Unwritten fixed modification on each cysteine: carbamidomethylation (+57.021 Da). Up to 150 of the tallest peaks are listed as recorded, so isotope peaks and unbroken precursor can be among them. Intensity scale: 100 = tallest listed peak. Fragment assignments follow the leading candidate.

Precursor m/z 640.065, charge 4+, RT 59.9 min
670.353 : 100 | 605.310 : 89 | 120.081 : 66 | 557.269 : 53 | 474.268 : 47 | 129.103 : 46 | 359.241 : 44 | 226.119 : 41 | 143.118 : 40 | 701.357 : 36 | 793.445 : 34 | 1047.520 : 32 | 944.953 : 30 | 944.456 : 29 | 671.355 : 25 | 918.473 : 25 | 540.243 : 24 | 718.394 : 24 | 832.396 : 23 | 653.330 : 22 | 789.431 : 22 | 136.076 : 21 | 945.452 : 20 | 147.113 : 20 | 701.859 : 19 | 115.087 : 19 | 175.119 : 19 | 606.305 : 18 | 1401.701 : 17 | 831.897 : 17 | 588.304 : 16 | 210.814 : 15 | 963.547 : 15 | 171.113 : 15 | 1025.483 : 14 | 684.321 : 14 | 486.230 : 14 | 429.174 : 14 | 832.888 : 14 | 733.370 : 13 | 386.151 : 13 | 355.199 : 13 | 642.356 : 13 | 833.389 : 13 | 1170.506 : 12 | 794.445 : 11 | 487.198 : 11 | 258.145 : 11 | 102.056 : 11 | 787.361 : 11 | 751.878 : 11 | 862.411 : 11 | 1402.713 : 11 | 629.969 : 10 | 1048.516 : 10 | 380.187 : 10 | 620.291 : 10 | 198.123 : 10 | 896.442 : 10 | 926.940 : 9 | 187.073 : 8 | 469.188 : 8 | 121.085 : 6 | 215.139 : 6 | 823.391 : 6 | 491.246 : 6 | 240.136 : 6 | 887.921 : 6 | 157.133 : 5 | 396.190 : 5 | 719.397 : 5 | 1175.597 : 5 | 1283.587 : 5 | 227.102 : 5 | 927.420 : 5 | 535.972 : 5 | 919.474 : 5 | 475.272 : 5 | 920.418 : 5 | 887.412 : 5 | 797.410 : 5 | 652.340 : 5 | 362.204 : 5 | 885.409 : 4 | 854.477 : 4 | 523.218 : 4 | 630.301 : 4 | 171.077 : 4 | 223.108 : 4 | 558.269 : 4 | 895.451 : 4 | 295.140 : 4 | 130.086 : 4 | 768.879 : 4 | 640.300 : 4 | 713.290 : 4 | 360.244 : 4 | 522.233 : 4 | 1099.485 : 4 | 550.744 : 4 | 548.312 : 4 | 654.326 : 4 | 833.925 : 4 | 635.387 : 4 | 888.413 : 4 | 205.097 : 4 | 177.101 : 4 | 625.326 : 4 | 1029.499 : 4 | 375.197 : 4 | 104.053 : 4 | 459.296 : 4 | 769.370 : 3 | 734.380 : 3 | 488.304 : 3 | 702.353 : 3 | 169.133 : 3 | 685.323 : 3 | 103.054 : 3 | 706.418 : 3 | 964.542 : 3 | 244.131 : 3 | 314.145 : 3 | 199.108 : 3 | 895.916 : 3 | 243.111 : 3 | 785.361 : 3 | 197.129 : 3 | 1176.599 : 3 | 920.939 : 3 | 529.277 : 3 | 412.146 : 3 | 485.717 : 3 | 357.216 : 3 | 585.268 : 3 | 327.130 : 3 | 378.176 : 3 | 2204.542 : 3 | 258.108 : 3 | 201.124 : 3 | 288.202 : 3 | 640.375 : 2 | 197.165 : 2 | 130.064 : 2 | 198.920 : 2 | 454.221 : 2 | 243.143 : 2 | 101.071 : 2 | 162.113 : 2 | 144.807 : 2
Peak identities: 175.119 (y1), 288.202 (y2), 359.241 (y3), 474.268 (y4), 605.310 (y5), 718.394 (y6), 789.431 (y7), 918.473 (y8), 1047.520 (y9), 1175.597 (y10), 588.304 (y10++), 1401.701 (y12), 701.357 (y12++), 751.878 (y13++), 831.897 (y14++), 895.916 (y15++), 944.456 (y16++), 629.969 (y16+++), 244.131 (b2), 486.230 (b4), 557.269 (b5), 670.353 (b6), 1029.499 (y9-H2O), 823.391 (y14-NH3++), 887.412 (y15-NH3++), 226.119 (b2-H2O), 227.102 (b2-NH3), 171.077 (b3-NH3++), 540.243 (b5-NH3), 652.340 (b6-H2O), 653.330 (b6-NH3), 375.197 (b7-H2O++), 529.277 (a5), 642.356 (a6), 171.113 (internal TP-CO), 187.073 (internal DA), 199.108 (internal TP), 240.136 (internal EK-H2O), 243.111 (internal NQ), 258.145 (internal EK), 314.145 (internal NQA), 355.199 (internal PEK), 386.151 (internal PQC), 429.174 (internal DNQA), 487.198 (internal PQCT), 684.321 (internal PEKEEA), 713.290 (internal PQCTPE), 101.071 (imm Q), 102.056 (imm E), 104.053 (imm M), 360.244 (y3 isotope), 475.272 (y4 isotope), 558.269 (b5 isotope), 630.301 (y16+++ isotope), 671.355 (b6 isotope), 685.323 (internal PEKEEA isotope), 701.859 (y12++ isotope), 719.397 (y6 isotope), 832.396 (y14++ isotope), 887.921 (y15-NH3++ isotope), 919.474 (y8 isotope), 944.953 (y16++ isotope), 945.452 (y16++ 2nd isotope), 1048.516 (y9 isotope), 1176.599 (y10 isotope), 1402.713 (y12 isotope)
Interpretation: KDNQAIPQCTPEKEEAIMDALR
Posterior probability: 0.99
Lower-ranked matches: none in contention
Formula: C106H177N31O38S2; Calculated monoisotopic mass: 2556.2312 Da; Bond coverage: 18 of 21; Residues whose order the peaks leave open: K1-D2, N3-Q4, P11-E12

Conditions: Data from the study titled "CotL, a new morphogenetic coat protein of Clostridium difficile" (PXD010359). Sample origin: Clostridioides difficile 630. Recorded for this sample: strain: 630; material: spores; extract: total spore proteins, urea 8 M. enzyme=trypsin. Precursors were fragmented using HCD; instrument: Q Exactive HF.